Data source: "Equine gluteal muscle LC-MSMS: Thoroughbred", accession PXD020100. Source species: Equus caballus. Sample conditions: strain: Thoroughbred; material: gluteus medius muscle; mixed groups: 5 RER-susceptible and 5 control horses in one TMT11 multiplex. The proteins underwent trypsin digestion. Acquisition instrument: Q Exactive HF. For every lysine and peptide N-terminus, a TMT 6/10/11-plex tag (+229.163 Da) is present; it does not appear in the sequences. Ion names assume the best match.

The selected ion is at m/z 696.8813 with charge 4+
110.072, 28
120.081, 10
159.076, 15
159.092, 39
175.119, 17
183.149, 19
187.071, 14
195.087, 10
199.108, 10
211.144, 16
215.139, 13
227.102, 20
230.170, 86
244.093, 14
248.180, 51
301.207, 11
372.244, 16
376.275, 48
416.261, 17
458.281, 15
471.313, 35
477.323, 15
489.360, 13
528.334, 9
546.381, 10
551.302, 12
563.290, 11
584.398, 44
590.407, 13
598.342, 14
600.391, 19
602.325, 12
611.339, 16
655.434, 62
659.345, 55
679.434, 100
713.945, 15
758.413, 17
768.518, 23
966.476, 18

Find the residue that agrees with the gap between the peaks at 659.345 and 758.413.
The gap amounts to 99.068; the matching residue is valine (V) at residue mass 99.068.

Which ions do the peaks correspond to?
- 230.170: whole tag
- 655.434: b5
- 659.345: y7
- 584.398: b4
- 159.092: imm. W
- 471.313: b3
- 768.518: b6
- 758.413: y8
- 416.261: y4
- 175.119: y1
- 372.244: b2
- 713.945: b9++
- 244.093: internal GGE
- 602.325: y6
- 301.207: b1

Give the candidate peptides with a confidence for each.
AAVLALWDKVNEEEVGGEALGR (99%)

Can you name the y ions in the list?
y1, y4, y6, y7 and y8.

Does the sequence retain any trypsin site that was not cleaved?
1, namely after K9.